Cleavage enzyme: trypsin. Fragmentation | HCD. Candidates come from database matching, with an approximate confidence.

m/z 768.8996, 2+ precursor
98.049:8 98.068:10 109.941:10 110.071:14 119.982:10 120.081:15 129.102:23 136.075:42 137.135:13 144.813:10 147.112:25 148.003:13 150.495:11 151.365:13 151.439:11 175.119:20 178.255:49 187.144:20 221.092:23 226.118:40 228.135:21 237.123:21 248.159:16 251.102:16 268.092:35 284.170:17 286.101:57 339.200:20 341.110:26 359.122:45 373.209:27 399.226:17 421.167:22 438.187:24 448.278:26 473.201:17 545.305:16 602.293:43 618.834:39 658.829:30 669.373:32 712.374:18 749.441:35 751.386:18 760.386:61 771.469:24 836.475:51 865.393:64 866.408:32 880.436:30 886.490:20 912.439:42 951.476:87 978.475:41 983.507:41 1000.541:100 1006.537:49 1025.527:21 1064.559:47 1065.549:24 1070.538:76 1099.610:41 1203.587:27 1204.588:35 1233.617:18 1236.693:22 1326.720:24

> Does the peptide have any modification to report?
None.

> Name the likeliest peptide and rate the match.
WNHVNDLIEQIR 99%

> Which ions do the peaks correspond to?
H immonium = 110.071 | y1 = 175.119 | b3-17 = 421.167 | b3 = 438.187 | y4 = 545.305 | y10(2+) = 618.834 | parent-17(2+) = 760.386 | y6 = 771.469 | y7 = 886.490 | y8-17 = 983.507 | y8 = 1000.541 | y9 = 1099.610

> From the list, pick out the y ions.
y1, y4, y6, y7, y8, y9 and y10.

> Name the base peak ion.
m/z 1000.541 is assigned as y8, that is, the last 8 residues (NDLIEQIR), charge 1+.